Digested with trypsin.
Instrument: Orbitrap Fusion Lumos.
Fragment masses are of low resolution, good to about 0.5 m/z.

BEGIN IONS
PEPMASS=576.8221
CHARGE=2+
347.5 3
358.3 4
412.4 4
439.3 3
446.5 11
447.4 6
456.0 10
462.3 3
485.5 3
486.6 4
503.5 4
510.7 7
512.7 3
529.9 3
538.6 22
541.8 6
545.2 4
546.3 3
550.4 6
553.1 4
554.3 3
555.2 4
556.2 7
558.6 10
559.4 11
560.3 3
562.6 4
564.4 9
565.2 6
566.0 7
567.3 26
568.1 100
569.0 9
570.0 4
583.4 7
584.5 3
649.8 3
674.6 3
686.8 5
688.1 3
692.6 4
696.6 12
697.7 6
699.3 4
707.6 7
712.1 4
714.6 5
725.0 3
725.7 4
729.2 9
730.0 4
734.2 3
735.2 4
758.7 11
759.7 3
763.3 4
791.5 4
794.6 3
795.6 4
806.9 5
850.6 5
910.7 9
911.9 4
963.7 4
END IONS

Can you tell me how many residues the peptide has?
10 residues long.

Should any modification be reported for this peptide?
Modifications to report: none.

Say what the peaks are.
y4 (446.5) | y5 +H (583.4) | y6 +L (696.6) | y7 +V (795.6) | y8 +D (910.7) | y8++ (456.0) | b3 +EID (358.3) | b6 +VLH (707.6) | b7 +S (794.6) | b4-H2O (439.3) | prec-H2O++ (568.1) | y5 isotope (584.5) | y6 isotope (697.7) | y8 isotope (911.9)

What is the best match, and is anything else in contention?
- EIDVLHSLAR 99%

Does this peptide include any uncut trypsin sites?
Count: 0.

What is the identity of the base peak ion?
m/z 568.1 is prec-H2O++: the whole peptide after loss of water.